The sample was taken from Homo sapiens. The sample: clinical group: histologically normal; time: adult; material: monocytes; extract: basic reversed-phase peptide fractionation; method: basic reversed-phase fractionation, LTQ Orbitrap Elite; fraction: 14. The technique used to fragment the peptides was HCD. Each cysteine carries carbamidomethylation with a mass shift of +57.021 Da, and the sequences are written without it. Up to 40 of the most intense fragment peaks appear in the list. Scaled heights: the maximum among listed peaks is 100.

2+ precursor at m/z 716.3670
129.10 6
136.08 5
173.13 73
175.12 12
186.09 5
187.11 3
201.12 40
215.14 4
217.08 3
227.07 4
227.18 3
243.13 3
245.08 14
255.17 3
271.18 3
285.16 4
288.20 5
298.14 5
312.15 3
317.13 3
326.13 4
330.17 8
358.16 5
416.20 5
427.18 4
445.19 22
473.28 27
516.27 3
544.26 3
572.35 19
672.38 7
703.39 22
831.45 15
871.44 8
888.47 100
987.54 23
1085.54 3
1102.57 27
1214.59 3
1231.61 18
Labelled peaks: 173.13 a2+; 175.12 y1+; 186.09 internal-GQ; 201.12 b2+; 215.14 internal-LE-CO; 217.08 internal-ED-CO; 227.07 internal-ED-H2O; 243.13 internal-LE; 245.08 internal-ED; 271.18 y2-NH3+; 285.16 internal-VGQ; 288.20 y2+; 312.15 b3-H2O+; 317.13 internal-GQM; 330.17 b3+; 358.16 internal-LED; 416.20 internal-VGQM; 427.18 b4-H2O+; 445.19 b4+; 473.28 y4+; 516.27 a5+; 544.26 b5+; 572.35 y5+; 703.39 y6+; 831.45 y7+; 871.44 y8-NH3+; 888.47 y8+; 987.54 y9+; 1085.54 y10-NH3+; 1102.57 y10+; 1214.59 y11-NH3+; 1231.61 y11+
What it could be:
1. SLEDVGQMVGQIR (prob. 0.99)
Modifications: none; Elemental formula: C59H102N18O21S; Explained intensity: 93%; From protein: Pyrin (MEFV, O15553); Position in protein: 483-495